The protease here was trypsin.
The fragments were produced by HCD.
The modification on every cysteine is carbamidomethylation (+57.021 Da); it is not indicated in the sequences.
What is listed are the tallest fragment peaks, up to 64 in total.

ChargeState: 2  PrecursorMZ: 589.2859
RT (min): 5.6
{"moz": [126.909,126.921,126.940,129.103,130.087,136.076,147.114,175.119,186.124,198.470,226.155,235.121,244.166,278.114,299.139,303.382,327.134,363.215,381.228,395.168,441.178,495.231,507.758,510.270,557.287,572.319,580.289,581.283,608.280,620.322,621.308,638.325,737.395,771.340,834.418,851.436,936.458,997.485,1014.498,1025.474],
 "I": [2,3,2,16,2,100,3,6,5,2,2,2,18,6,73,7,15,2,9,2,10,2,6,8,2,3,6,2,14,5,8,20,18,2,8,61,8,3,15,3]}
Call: YYNVQEHPK 0.99
Monoisotopic mass: 1176.5564 Da | Share of listed intensity explained: 87% | Backbone bonds with an ion: 8 of 8 | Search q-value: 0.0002 | Precursor neutral mass: 1176.557 Da
Peak assignments: 129.103 = y1-H2O, 130.087 = y1-NH3, 136.076 = imm(Y), 147.114 = y1, 226.155 = y2-H2O, 235.121 = int HP, 244.166 = y2, 278.114 = int YN, 299.139 = a2, 327.134 = b2, 363.215 = y3-H2O, 381.228 = y3, 395.168 = int QEH, 441.178 = b3, 507.758 = y8++, 510.270 = y4, 580.289 = parent-H2O++, 620.322 = y5-H2O, 621.308 = y5-NH3, 638.325 = y5, 737.395 = y6, 834.418 = y7-NH3, 851.436 = y7, 997.485 = y8-NH3, 1014.498 = y8